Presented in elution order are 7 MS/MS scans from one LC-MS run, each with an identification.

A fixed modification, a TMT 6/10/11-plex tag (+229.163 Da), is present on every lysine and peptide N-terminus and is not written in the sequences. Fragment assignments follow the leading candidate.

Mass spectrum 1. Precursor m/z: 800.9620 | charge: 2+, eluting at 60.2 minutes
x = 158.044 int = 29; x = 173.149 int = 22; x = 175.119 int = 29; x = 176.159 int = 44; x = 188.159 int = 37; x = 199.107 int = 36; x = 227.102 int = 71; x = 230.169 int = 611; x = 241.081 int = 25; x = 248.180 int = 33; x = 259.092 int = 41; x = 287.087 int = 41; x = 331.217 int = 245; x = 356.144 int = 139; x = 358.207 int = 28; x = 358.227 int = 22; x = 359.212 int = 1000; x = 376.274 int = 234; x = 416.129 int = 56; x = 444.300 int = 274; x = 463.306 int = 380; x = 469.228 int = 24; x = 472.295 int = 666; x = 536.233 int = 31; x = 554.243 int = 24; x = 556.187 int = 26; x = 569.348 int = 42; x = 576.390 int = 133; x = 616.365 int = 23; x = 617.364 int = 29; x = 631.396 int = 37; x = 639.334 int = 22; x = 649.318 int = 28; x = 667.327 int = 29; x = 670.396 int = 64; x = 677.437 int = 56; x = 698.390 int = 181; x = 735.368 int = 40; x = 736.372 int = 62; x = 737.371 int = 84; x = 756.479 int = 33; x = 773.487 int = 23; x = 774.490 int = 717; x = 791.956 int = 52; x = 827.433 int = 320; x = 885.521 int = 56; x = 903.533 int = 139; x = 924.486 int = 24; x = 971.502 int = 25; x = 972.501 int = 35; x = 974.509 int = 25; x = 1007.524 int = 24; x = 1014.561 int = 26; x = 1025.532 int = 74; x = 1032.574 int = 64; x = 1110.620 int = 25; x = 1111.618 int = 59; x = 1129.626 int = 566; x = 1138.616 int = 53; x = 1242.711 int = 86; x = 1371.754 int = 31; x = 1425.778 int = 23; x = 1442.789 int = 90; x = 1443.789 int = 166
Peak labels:
y1	376.274
y2	463.306
y3	576.390
y4	677.437
y5	774.490
y6	903.533
y7	1032.574
y8	1129.626
y9	1242.711
b1	359.212
b2	472.295
b3	569.348
b4	698.390
b5	827.433
b6	924.486
b7	1025.532
b8	1138.616
y5-H2O	756.479
y6-H2O	885.521
y7-H2O	1014.561
y8-H2O	1111.618
b7-H2O	1007.524
a1	331.217
a2	444.300
a4	670.396
a8	1110.620
p-H2O++	791.956
internal PT	199.107
internal PE	227.102
internal EE-H2O	241.081
internal EE	259.092
internal PEE	356.144
internal LPEE	469.228
internal PEEPT	554.243
internal PEEPTI	667.327
tag ion	230.169
Peptide: ELPEEPTISK - 99%
Formula: C66[13C]8H123N13[15N]2O23; Backbone bonds with an ion: 9 of 9; Source protein: Uncharacterized protein, isoform B (Dmel\CG11710, Q9VRA1); Location: 271-280

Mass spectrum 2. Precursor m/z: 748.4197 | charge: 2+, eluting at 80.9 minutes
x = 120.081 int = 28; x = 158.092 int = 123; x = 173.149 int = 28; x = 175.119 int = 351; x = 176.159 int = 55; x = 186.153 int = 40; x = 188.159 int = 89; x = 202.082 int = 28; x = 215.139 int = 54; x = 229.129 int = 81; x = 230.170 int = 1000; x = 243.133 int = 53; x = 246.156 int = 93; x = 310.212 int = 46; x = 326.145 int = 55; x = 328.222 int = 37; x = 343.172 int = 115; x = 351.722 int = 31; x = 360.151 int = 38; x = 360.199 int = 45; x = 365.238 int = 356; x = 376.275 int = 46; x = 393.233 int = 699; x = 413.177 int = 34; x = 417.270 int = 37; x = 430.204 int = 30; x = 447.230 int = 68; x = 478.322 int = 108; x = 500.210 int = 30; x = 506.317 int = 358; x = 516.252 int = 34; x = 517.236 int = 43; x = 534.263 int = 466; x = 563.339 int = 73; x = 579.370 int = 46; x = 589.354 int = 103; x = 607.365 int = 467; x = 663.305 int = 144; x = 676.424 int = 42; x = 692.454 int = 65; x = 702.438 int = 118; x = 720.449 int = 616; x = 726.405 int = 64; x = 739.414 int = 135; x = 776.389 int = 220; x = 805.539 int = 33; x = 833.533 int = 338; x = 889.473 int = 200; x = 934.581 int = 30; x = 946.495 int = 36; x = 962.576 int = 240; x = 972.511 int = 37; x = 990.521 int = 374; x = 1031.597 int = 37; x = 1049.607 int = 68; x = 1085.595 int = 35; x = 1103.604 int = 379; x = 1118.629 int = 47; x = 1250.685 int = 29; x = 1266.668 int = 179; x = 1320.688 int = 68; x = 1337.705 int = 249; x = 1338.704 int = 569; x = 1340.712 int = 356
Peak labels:
y1	175.119
y2	246.156
y3	360.199
y4	447.230
y5	534.263
y6	663.305
y7	776.389
y8	889.473
y9	990.521
y10	1103.604
b1	393.233
b2	506.317
b3	607.365
b4	720.449
b5	833.533
b6	962.576
b7	1049.607
b9	1250.685
y1-NH3	158.092
y2-NH3	229.129
y3-NH3	343.172
y4-NH3	430.204
y5-H2O	516.252
y5-NH3	517.236
y9-H2O	972.511
y10-H2O	1085.595
b3-H2O	589.354
b4-H2O	702.438
b7-H2O	1031.597
b8-H2O	1118.629
a1	365.238
a2	478.322
a3	579.370
a4	692.454
a5	805.539
a6	934.581
p-H2O++	739.414
internal SN	202.082
internal LT	215.139
internal LE	243.133
internal LTL-H2O	310.212
internal LTL	328.222
internal SSNA	360.151
tag ion	230.170
Peptide: YLTLLESSNAR - 99%
Formula: C63[13C]4H111N16[15N]O21; Backbone bonds with an ion: 10 of 10

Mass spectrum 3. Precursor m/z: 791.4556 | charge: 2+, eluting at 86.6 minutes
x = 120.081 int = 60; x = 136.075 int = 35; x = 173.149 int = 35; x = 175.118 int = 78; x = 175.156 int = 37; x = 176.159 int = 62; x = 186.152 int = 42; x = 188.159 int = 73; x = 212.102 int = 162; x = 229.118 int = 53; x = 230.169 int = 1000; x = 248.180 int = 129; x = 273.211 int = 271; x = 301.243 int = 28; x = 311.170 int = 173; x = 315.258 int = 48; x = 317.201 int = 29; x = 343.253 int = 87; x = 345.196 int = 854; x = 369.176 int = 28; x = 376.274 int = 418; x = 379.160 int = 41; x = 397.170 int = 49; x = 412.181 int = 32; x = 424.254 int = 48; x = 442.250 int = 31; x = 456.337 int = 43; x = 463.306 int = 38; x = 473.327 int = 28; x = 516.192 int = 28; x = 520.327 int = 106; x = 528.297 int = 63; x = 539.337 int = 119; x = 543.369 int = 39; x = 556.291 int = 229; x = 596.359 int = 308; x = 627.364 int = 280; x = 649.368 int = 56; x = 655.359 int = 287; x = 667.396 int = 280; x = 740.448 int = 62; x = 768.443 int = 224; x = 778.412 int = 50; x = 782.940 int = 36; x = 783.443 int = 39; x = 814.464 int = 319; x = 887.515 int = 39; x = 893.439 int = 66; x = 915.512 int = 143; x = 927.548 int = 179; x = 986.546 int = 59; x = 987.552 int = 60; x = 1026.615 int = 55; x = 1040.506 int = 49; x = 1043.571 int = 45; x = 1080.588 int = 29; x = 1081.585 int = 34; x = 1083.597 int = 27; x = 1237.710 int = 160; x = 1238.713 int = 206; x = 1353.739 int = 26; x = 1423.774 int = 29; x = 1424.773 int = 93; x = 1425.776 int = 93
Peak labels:
y1	376.274
y2	539.337
y3	596.359
y4	667.396
y5	814.464
y6	927.548
y7	1026.615
y9	1237.710
b1	345.196
b2	442.250
b3	556.291
b4	655.359
b5	768.443
b6	915.512
b7	986.546
b8	1043.571
a1	317.201
a3	528.297
a4	627.364
a5	740.448
a6	887.515
p-NH3++	782.940
internal PN	212.102
internal PNV	311.170
internal PNVL	424.254
imm. F	120.081
imm. Y	136.075
tag ion	230.169
p-NH3++ 13C	783.443
b7 13C	987.552
y9 13C	1238.713
Peptide: DPNVLFAGYK - 99%
Formula: C69[13C]8H118N14[15N]2O19; Backbone bonds with an ion: 9 of 9

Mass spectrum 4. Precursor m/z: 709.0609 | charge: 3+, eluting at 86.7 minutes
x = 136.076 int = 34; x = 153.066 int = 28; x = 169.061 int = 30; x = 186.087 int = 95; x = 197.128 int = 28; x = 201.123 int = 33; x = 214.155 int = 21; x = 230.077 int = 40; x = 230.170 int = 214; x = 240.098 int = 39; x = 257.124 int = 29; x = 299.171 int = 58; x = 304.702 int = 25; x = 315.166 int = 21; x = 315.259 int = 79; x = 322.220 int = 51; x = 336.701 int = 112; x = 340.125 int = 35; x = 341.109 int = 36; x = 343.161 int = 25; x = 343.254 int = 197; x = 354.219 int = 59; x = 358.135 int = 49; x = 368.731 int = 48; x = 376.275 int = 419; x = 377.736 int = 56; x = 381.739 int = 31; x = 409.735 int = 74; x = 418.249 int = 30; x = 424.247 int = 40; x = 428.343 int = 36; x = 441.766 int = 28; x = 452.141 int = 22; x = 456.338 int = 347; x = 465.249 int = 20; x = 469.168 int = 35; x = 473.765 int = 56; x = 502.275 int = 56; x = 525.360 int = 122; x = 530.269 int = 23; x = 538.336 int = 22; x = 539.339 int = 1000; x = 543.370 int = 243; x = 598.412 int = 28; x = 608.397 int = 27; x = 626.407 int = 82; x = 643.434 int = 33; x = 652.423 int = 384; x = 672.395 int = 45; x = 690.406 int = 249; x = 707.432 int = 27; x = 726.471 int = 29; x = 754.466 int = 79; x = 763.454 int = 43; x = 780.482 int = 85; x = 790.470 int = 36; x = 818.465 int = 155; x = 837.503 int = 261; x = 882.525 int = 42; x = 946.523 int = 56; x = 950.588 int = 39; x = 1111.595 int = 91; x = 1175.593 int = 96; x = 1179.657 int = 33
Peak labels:
y1	376.275
y2	539.339
y3	652.423
y4	780.482
y5	837.503
y6	950.588
y9	1179.657
b1	343.254
b2	456.338
b3	543.370
b4	690.406
b5	818.465
b6	946.523
b9	1175.593
y4-NH3	763.454
b3-H2O	525.360
b4-CH4SO	626.407
b4-H2O	672.395
b5-CH4SO	754.466
b6-CH4SO	882.525
b9-CH4SO	1111.595
a1	315.259
a2	428.343
a5	790.470
internal QG	186.087
internal IS	201.123
internal GGD	230.077
internal QQ	257.124
internal LGQ	299.171
internal GGDL	343.161
internal QGGD	358.135
imm. Y	136.076
tag ion	230.170
Peptide: IISM[Oxidation]QQGGDLGQIYK - 99%
Formula: C88[13C]8H159N21[15N]2O28S; Backbone bonds with an ion: 12 of 14; Source protein: Arginine kinase 1 (Argk1, P48610); Location: 230-244

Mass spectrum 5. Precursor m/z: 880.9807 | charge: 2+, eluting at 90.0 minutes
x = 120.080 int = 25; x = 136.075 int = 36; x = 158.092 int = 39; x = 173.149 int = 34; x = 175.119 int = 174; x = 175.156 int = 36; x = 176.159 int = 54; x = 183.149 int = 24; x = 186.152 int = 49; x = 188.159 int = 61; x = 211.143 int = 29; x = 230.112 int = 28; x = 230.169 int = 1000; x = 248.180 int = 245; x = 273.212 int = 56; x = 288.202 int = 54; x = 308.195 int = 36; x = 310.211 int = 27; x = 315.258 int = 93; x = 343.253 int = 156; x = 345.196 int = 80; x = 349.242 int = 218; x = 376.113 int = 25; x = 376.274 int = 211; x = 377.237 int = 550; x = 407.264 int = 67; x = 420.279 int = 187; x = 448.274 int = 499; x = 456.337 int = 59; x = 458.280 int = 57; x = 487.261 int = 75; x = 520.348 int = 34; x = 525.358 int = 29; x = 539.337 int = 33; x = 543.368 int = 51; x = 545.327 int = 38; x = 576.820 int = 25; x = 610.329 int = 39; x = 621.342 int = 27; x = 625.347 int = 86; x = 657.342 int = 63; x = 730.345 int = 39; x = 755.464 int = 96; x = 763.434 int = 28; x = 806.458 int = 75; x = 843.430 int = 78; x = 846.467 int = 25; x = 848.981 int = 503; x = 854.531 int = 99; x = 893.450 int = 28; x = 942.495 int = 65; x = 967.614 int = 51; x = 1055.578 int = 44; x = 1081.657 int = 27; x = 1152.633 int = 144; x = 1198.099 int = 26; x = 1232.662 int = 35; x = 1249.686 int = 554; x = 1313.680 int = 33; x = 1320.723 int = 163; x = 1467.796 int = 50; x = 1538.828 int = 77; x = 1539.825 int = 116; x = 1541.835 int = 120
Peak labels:
y1	175.119
y11	1313.680
y11++	657.342
b1	377.237
b2	448.274
b3	545.327
b5	755.464
b6	854.531
b7	967.614
b8	1081.657
y1-NH3	158.092
y4-CH4SO	487.261
y6-CH4SO	730.345
y7-CH4SO	843.430
y8-CH4SO	942.495
y9-CH4SO	1055.578
y10-CH4SO	1152.633
y11-CH4SO	1249.686
y11-CH4SO++	625.347
y12-CH4SO	1320.723
a1	349.242
a2	420.279
p-CH4SO++	848.981
internal PPL	308.195
internal PLV	310.211
internal PPLV	407.264
internal PPLVI	520.348
imm. F	120.080
tag ion	230.169
Peptide: FAPPLVINETQM[Oxidation]R - 99%
Formula: C76[13C]4H130N19[15N]O22S; Backbone bonds with an ion: 8 of 12; Source protein: Ornithine aminotransferase, mitochondrial (Oat, Q9VW26); Location: 406-418

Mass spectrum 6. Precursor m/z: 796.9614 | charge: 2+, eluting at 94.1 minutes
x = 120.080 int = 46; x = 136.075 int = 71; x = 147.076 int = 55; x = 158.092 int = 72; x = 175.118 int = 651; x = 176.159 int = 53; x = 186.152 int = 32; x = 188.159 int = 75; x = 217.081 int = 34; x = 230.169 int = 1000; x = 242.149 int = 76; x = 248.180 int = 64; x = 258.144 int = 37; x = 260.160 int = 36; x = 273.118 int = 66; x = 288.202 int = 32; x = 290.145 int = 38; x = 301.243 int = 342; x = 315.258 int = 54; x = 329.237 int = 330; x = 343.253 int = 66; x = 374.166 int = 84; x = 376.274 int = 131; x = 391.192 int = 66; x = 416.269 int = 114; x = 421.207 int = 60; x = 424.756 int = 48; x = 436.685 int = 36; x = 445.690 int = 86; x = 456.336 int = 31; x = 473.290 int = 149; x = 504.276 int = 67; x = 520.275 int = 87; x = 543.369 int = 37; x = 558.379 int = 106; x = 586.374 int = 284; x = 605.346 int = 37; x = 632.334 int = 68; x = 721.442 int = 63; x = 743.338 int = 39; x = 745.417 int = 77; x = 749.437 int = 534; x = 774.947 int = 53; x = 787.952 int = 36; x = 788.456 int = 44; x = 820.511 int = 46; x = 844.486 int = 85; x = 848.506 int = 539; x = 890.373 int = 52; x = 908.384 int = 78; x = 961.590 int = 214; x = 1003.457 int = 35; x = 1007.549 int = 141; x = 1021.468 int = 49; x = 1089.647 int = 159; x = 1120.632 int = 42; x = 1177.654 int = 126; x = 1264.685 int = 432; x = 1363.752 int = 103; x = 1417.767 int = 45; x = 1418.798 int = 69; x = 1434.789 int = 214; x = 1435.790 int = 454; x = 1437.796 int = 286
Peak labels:
y1	175.118
y2	290.145
y3	391.192
y4	504.276
y5	632.334
y6	745.417
y7	844.486
y8	1007.549
y9	1120.632
y10	1177.654
y11	1264.685
b1	329.237
b2	416.269
b3	473.290
b4	586.374
b5	749.437
b6	848.506
b7	961.590
b8	1089.647
b11	1418.798
y1-NH3	158.092
y2-NH3	273.118
y3-NH3	374.166
a1	301.243
a4	558.379
a5	721.442
a6	820.511
p-H2O++	787.952
internal TD	217.081
internal IQ	242.149
internal SGL	258.144
internal SGLY	421.207
imm. Y	136.075
tag ion	230.169
p-H2O++ 13C	788.456
Peptide: VSGLYVIQITDR - 99%
Formula: C69[13C]4H122N17[15N]O21; Backbone bonds with an ion: 11 of 11; Source protein: Ragulator complex protein LAMTOR3 homolog (Lamtor3, Q9VJD2); Location: 16-27

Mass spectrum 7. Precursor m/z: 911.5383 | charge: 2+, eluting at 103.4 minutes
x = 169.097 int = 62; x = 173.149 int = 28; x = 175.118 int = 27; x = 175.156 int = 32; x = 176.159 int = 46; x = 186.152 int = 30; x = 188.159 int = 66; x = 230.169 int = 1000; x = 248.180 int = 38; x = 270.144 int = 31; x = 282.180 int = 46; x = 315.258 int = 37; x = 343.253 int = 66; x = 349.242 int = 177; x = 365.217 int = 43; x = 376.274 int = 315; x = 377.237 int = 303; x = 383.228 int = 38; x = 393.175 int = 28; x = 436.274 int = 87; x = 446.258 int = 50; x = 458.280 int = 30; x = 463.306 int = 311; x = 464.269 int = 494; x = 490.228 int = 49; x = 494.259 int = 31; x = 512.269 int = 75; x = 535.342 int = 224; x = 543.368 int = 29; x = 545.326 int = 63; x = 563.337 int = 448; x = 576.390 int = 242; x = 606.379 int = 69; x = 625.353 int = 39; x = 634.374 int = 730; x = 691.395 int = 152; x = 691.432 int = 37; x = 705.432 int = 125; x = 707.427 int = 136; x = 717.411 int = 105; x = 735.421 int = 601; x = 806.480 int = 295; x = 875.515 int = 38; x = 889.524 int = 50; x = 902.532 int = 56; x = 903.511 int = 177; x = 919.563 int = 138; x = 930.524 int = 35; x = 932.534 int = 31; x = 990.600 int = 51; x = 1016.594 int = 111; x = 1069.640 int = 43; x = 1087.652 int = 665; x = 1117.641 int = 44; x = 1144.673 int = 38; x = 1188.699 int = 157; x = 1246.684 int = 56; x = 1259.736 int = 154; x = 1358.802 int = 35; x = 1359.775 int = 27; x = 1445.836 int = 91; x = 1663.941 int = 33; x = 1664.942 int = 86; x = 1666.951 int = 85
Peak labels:
y1	376.274
y2	463.306
y3	576.390
y4	705.432
y5	806.480
y6	919.563
y7	990.600
y8	1087.652
y9	1188.699
y10	1259.736
y11	1358.802
y12	1445.836
b1	377.237
b2	464.269
b3	563.337
b4	634.374
b5	735.421
b7	903.511
b8	1016.594
b9	1117.641
b10	1246.684
b11	1359.775
y8-H2O	1069.640
b2-H2O	446.258
b3-H2O	545.326
b5-H2O	717.411
a1	349.242
a2	436.274
a3	535.342
a4	606.379
a5	707.427
a7	875.515
p-H2O++	902.532
internal PA	169.097
internal ATP	270.144
internal PAI	282.180
internal TPAI	383.228
internal PAITE	512.269
internal PAITEL	625.353
tag ion	230.169
Peptide: FSVATPAITELSK - 99%
Formula: C78[13C]8H142N16[15N]2O24; Backbone bonds with an ion: 12 of 12; Source protein: Proteasome-associated protein ECM29 homolog (CG8858, Q9V677); Location: 244-256

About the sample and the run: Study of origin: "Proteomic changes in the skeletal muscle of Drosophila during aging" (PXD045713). The sample derives from Drosophila melanogaster. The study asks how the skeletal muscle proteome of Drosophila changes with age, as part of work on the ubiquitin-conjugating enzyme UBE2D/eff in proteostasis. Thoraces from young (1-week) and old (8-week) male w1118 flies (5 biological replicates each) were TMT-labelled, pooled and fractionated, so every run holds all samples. The digest was prepared with trypsin. The mass spectrometer used was Orbitrap Fusion, with HCD as the fragmentation method.